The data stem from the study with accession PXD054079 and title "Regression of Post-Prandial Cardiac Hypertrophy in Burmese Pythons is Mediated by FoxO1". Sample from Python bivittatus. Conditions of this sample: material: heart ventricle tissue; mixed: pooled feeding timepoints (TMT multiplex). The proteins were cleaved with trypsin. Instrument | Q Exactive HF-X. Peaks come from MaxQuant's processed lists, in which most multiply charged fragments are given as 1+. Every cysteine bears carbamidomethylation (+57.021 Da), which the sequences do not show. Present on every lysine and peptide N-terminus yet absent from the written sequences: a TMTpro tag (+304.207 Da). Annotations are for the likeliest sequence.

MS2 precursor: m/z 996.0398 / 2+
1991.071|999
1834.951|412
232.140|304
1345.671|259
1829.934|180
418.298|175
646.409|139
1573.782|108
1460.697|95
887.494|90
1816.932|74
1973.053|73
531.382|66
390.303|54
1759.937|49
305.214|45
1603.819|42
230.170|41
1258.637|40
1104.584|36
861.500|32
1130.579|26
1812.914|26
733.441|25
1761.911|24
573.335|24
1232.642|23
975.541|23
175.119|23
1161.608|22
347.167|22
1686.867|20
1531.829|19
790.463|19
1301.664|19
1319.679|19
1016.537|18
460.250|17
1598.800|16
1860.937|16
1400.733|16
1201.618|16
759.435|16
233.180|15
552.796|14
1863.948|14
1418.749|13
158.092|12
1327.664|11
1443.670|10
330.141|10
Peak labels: prec 1991.071, y2 232.140, y14 1345.671, b1 418.298, b3 646.409, y16 1573.782, y15 1460.697, y9 887.494, b2 531.382, a1 390.303, b15 1759.937, tag ion 305.214, y13 1258.637, b8 1104.584, b6 861.500, y11 1130.579, b4 733.441, y5 573.335, b10 1232.642, b7 975.541, y1 175.119, b9 1161.608, y3 347.167, b13 1531.829, b5 790.463, b11-18 1301.664, b11 1319.679, y10 1016.537, y4 460.250, b12-18 1400.733, y12 1201.618, y7 759.435, b12 1418.749, y1-17 158.092, y14-18 1327.664, y15-17 1443.670, y3-17 330.141
Candidate sequences: {"LIDSGANEGASVLLDGR": "99%"}
PTMs: only the fixed ones | Theoretical neutral mass: 1990.0656 Da | Share of listed intensity explained: 75% | From protein: Methylmalonate-semialdehyde/malonate-semialdehyde dehydrogenase [acylating], mitochondrial (ALDH6A1, A0A9F3VZN7) | Residues: 372-388